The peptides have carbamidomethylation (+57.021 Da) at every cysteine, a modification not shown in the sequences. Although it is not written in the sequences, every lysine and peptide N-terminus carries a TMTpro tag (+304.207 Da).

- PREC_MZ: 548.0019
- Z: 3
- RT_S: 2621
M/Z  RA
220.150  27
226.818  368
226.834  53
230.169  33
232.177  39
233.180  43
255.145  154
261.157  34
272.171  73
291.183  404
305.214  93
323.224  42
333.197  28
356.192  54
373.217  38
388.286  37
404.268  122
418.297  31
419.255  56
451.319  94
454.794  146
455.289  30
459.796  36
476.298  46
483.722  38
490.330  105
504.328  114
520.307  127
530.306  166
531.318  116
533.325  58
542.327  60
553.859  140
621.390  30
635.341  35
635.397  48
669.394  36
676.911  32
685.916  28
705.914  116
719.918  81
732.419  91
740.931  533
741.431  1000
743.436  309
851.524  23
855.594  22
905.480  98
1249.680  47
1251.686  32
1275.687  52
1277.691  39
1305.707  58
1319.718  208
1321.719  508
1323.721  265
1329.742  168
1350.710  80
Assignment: KGNVVYTPR
Posterior probability: 90%
Modifications: only the fixed ones; Chemical formula: C62[13C]14H126N16[15N]4O19; Mass error: -1.2 ppm; Explained intensity: 16%
Peak annotations:
255.15  y2-NH3
272.17  y2
305.21  tag ion
356.19  y3-NH3
373.22  y3
454.79  b3++
504.33  b4++
542.33  prec-NH3+++
553.86  b5++
635.34  y5
635.40  b6++
676.91  b7-H2O++
685.92  b7++
905.48  y8

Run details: The protease here was trypsin. What were the spectra measured on? Orbitrap Fusion Lumos.